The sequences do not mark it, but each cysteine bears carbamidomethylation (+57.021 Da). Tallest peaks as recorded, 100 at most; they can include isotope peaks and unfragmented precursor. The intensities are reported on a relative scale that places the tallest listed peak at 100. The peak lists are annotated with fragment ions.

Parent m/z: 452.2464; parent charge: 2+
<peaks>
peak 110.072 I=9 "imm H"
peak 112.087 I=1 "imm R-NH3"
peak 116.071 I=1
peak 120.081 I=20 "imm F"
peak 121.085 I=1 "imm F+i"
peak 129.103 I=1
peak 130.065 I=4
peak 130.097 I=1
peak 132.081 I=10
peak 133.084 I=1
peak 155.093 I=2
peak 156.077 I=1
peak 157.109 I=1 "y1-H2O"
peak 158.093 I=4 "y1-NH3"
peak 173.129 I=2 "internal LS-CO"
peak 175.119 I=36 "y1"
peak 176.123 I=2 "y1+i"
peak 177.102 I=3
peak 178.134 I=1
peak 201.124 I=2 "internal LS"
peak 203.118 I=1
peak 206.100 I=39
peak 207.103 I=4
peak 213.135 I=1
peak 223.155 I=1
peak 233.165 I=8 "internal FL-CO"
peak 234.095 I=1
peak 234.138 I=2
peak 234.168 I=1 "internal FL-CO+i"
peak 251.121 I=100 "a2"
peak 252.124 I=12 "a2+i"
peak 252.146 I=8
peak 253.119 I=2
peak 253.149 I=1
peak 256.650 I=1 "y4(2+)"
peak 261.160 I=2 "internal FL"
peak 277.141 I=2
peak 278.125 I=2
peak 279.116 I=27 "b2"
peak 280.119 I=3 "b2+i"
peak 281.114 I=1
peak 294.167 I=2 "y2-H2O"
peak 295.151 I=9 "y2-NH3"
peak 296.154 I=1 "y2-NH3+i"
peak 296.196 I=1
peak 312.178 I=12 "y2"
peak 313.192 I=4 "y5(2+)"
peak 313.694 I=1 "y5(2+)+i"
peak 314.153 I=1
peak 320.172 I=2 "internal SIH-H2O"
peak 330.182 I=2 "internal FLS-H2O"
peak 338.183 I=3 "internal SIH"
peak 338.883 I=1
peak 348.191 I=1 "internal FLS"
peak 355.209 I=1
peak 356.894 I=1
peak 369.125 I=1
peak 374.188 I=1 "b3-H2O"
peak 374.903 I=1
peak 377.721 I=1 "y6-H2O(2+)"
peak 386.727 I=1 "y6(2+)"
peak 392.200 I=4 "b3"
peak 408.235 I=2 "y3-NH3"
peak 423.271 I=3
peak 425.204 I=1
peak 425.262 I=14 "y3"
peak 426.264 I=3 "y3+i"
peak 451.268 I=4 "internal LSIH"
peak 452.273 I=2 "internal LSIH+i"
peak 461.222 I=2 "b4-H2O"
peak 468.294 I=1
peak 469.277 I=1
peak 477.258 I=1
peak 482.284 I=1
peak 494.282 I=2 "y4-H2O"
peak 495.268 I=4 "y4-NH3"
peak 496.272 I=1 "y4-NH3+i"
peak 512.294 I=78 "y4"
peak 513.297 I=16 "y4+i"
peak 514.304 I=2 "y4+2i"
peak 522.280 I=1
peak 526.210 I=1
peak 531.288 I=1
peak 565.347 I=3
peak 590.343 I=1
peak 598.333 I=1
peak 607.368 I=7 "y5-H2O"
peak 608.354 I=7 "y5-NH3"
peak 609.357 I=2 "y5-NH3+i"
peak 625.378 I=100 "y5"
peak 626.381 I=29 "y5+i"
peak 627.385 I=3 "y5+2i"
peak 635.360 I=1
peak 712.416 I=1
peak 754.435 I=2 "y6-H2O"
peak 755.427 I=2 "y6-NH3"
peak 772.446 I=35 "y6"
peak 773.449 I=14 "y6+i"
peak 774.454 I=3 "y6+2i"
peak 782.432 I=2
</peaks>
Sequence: MFLSIHR [high]
Precursor mass error: -1.5 ppm; Intensity explained: 84%; Protein's organism: Homo sapiens; Neutral mass: 902.478 Da; Stretches of unproven order: none

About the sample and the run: Organism: Homo sapiens. Enzyme used for proteolysis: trypsin. Spectra were acquired by HCD fragmentation.